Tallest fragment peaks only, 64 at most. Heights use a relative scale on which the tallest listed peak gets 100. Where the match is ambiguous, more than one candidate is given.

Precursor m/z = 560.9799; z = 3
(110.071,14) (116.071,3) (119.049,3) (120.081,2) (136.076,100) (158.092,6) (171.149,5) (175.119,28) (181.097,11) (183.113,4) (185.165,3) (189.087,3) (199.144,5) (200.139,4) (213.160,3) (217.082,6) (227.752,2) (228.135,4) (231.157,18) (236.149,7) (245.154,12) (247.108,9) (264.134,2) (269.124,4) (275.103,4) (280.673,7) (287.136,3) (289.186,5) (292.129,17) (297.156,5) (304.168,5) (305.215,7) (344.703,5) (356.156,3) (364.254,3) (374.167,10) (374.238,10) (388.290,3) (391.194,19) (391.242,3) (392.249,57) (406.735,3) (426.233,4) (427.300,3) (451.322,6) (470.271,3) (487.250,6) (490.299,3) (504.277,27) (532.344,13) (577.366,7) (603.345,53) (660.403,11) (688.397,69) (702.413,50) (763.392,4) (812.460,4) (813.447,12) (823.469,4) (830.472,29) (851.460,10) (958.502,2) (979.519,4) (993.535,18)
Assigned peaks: 136.08 -> immonium Y | 158.09 -> y1-NH3 | 171.15 -> internal VV-CO | 175.12 -> y1 | 185.17 -> internal VL-CO | 189.09 -> internal SE-CO | 199.14 -> internal VV | 200.14 -> internal QV-CO | 213.16 -> internal VL | 217.08 -> internal SE | 228.14 -> internal QV | 264.13 -> internal QY-CO | 287.14 -> y2-NH3 | 292.13 -> internal QY | 297.16 -> internal PAQ | 305.22 -> whole tag | 364.25 -> a1 | 374.17 -> y3-NH3 | 391.19 -> y3 | 392.25 -> b1 | 406.74 -> y7-H2O²⁺ | 487.25 -> y4-NH3 | 504.28 -> y4 | 532.34 -> a3 | 603.35 -> y5 | 660.40 -> a4 | 688.40 -> b4 | 702.41 -> y6 | 812.46 -> y7-H2O | 813.45 -> y7-NH3 | 823.47 -> a5 | 830.47 -> y7 | 851.46 -> b5 | 979.52 -> b6 | 993.54 -> y8
Possible identities:
1. (tmtpro)-SPAQYQVVLSER: firm
Molecular formula: C68[13C]7H122N18[15N]2O23
Share of listed intensity explained: 78%
Bonds covered: 8 of 11
Source protein: Nicotinate phosphoribosyltransferase (NAPRT, Q6XQN6)
Observed mass: 1679.918 Da
Order not fixed by the main ion series: P2-Q4, S10-E11

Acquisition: The sample analysed here came from Homo sapiens. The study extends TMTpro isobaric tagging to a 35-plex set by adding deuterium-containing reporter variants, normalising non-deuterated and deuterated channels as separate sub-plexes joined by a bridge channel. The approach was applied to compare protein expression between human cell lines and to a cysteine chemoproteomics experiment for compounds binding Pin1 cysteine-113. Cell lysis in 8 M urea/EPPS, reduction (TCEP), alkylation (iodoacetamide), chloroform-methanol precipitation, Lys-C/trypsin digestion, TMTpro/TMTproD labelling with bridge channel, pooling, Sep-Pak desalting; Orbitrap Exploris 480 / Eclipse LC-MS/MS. Recorded for this sample: material: cells. Digestion: trypsin. For these spectra the fragmentation method was HCD.